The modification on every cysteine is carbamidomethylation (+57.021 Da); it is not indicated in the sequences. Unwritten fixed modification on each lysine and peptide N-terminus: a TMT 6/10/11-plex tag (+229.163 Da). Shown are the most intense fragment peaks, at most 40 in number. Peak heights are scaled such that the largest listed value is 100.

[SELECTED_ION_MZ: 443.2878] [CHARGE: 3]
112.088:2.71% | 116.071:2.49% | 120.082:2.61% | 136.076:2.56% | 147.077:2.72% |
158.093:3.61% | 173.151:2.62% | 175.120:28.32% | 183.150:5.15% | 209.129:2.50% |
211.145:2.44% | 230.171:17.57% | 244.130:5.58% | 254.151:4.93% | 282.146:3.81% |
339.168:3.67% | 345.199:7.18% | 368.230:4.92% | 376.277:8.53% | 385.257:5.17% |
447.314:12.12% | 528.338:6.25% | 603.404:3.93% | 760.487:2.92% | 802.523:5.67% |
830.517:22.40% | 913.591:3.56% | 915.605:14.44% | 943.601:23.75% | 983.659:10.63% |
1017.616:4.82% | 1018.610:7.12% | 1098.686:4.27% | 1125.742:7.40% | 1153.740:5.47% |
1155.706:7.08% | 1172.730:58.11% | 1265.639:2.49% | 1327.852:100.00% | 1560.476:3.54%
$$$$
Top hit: DQKLPIR - 95%
PTMs: only the fixed ones | Formula: C54[13C]8H108N14[15N]2O15 | Monoisotopic mass: 1326.8389 Da | Precursor mass error: +2.0 ppm | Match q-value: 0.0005 | Species: Cupriavidus necator
What each peak is:
- 112.088: immonium R-NH3
- 158.093: y1-NH3+
- 175.120: y1+
- 230.171: intact tag
- 345.199: b1+
- 368.230: y3-NH3+
- 385.257: y3+
- 802.523: a3+
- 830.517: b3+
- 915.605: a4+
- 943.601: b4+
- 983.659: y6+
- 1125.742: a6+
- 1153.740: b6+
- 1327.852: precursor+

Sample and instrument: Sample organism: Cupriavidus necator H16. Conditions of this sample: strain: H16; material: cells. Proteolytic enzyme: trypsin. Spectra from Q Exactive. Fragments with a clear isotope pattern were recalculated as singly charged ions.